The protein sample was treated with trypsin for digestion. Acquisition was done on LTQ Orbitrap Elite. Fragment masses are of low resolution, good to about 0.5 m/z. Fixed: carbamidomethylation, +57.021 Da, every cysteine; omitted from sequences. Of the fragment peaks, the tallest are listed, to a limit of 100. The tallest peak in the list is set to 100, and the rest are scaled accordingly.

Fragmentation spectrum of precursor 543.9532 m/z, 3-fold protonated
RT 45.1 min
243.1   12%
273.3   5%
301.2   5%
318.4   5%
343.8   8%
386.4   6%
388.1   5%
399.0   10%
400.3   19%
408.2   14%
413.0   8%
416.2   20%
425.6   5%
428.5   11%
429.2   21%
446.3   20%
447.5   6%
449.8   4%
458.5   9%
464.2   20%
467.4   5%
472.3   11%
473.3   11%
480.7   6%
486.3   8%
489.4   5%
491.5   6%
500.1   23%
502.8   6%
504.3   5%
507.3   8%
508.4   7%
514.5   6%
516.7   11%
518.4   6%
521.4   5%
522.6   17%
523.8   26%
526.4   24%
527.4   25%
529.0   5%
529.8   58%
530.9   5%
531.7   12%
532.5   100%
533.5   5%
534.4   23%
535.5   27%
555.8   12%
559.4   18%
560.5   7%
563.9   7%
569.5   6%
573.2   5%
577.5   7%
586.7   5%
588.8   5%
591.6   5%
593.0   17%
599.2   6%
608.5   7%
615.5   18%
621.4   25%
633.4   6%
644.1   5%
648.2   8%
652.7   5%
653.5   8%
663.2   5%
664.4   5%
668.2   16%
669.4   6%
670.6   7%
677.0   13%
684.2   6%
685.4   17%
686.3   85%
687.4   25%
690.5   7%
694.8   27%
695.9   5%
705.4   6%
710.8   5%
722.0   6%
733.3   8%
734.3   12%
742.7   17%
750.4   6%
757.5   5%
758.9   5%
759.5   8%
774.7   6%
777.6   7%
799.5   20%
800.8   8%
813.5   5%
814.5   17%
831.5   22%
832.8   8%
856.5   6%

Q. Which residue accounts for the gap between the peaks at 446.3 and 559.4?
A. Between the peaks lies a gap of 113.1, matching leucine or isoleucine (L/I), for which the residue mass is 113.1.

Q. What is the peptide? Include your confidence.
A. IEDEQALGSQLQK(+43.01)K
Match confidence: 90%

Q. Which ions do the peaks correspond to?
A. y3 (446.3), y4 (559.4), y5 (687.4), y7 (831.5), y7²⁺ (416.2), y12²⁺ (694.8), b2 (243.1), b5 (615.5), b6 (686.3), b7 (799.5), b7²⁺ (400.3), b8 (856.5), b9²⁺ (472.3), b11²⁺ (593.0), b13²⁺ (742.7), y7-NH3 (814.5), b10-H2O²⁺ (527.4), y3 M+1 (447.5), y4 M+1 (560.5)

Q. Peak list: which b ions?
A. b2, b5, b6, b7, b8, b9, b11 and b13.

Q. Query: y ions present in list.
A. y3, y4, y5, y7 and y12.

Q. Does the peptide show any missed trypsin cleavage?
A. No site was missed.